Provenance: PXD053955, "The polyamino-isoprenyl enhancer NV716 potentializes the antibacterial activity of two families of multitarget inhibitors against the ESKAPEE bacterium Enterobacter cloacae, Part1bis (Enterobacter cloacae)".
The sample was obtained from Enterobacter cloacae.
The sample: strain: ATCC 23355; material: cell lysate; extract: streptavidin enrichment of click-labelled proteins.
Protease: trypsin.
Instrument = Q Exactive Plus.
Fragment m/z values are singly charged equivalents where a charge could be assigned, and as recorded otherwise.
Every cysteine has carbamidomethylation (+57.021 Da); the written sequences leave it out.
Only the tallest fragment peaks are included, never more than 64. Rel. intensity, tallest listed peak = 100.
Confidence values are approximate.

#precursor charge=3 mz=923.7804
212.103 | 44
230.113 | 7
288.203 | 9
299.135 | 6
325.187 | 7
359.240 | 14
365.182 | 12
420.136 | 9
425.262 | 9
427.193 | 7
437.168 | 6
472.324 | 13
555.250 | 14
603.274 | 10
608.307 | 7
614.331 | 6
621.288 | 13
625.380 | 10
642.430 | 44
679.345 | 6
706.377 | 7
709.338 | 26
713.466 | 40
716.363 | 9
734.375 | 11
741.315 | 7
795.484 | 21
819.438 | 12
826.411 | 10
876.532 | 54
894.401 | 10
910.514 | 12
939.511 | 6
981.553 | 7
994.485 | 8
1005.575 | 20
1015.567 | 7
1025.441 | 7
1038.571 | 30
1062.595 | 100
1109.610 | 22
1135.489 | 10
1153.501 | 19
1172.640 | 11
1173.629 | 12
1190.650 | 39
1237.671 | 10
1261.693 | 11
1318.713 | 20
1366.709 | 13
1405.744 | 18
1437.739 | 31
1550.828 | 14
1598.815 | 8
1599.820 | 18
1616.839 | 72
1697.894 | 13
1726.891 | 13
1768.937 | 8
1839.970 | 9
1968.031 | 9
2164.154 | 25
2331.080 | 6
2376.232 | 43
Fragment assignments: int PN (212.103) | y2 (288.203) | int PNS (299.135) | y3 (359.240) | int CMQ (420.136) | int QPNS (427.193) | int TGYD (437.168) | y4 (472.324) | int PNSGAQ (555.250) | b6-H2O (603.274) | b6 (621.288) | y6 (642.430) | a7 (706.377) | y7 (713.466) | b7-H2O (716.363) | b7 (734.375) | y8 (876.532) | b8 (894.401) | y9 (1005.575) | b9 (1025.441) | y10 (1062.595) | b10-H2O (1135.489) | b10 (1153.501) | y11-H2O (1172.640) | y11-NH3 (1173.629) | y11 (1190.650) | y12 (1261.693) | y13 (1318.713) | y14 (1405.744) | y16-H2O (1598.815) | y16-NH3 (1599.820) | y16 (1616.839) | y17-H2O (1726.891)
Leading candidate: LTGYDALCMQPNSGAQGEYAGLLAIR [0.99]
Chemical formula: C119H189N33O39S2; Monoisotopic mass: 2768.3262 Da; Precursor error: -2.5 ppm; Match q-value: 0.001; Residues the ladder does not order: L1-A6, P11-N12, G21-L22, I25-R26